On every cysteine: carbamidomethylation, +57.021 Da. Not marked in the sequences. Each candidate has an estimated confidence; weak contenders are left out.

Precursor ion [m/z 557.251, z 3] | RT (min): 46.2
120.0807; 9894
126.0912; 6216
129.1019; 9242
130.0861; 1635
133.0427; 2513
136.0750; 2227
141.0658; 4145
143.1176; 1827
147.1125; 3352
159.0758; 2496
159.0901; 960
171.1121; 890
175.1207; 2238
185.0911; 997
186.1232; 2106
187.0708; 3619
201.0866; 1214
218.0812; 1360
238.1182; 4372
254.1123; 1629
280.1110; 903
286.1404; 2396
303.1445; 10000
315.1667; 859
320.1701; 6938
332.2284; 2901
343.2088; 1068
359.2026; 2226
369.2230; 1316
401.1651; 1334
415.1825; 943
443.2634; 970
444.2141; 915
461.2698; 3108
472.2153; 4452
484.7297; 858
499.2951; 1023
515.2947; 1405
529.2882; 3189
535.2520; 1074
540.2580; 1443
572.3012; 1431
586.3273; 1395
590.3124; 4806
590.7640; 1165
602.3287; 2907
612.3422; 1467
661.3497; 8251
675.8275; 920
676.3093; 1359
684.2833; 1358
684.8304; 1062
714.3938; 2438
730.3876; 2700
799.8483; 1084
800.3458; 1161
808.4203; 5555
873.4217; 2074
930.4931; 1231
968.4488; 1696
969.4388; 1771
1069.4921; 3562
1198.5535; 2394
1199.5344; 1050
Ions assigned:
120.0807 immonium F
126.0912 immonium K(ac)-NH3
129.1019 y1-H2O
130.0861 y1-NH3
133.0427 immonium C(cam)
143.1176 immonium K(ac)
147.1125 y1
159.0758 a2
187.0708 b2
315.1667 internal EGK
332.2284 y3
401.1651 internal DDK(ac)
415.1825 internal DK(ac)E
443.2634 y4-H2O
461.2698 y4
484.7297 y8²⁺
535.2520 y9²⁺
572.3012 y5-H2O
590.3124 y5
590.7640 y10-H2O²⁺
661.3497 y6
675.8275 y11-H2O²⁺
676.3093 y11-NH3²⁺
684.2833 b6-H2O
684.8304 y11²⁺
799.8483 y13²⁺
800.3458 y13²⁺ 13C
808.4203 y7
968.4488 y8
1069.4921 y9
Peptide matches: {"ADDK(ac)ETCFAEEGKK": "probable"}
Modified residues: acetylation on K4
Chemical formula: C69H108N18O28S
Calculated monoisotopic mass: 1668.7301 Da
Matched intensity: 52%
Observed mass: 1668.731 Da

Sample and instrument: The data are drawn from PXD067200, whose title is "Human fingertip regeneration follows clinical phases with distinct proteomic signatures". Species of origin: Homo sapiens. Human fingertip amputations were treated with a silicone finger cap with a reservoir from which wound fluid was collected at regular intervals during regeneration. Wound fluid proteomes were profiled by gel-based LC-MS/MS to characterize four clinically defined regeneration phases (coagulation, hypergranulation, proliferation, epithelialization). Each wound fluid sample was separated on a gel and cut into several regions that were measured separately. Conditions of this sample: material: wound fluid; clinical group: fingertip amputation wound; treatment: silicone finger cap. Proteolytic enzyme: trypsin. Instrument used: Q Exactive HF.